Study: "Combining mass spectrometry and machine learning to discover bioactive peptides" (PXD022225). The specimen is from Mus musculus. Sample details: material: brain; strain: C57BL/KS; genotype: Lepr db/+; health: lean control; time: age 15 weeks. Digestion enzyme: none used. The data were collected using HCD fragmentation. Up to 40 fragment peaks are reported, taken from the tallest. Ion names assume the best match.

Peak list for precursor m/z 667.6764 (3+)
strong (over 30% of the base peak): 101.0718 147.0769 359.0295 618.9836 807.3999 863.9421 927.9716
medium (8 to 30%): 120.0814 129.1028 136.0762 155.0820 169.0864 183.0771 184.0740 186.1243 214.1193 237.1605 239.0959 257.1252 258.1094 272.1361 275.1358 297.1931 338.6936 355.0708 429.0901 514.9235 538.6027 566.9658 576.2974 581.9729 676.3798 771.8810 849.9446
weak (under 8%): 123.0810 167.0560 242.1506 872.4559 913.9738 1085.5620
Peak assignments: 147.0769 (y2+ +AG) | 275.1358 (y3+ +Q) | 272.1361 (b2+ +RD) | 1085.5620 (b9+) | 771.8810 (b13++) | 807.3999 (b14++ +A) | 863.9421 (b15++ +L) | 927.9716 (b16++ +Q) | 257.1252 (y3-H2O+) | 258.1094 (y3-NH3+) | 101.0718 (imm Q)
ID: RDQKLSELDDRADALQAG
Assignment confidence: very likely
Modifications: none
Formula: C81H137N27O32
Neutral mass: 2000.007 Da
Residues whose order the peaks leave open: R1-D2, Q3-D9, D10-D13, A17-G18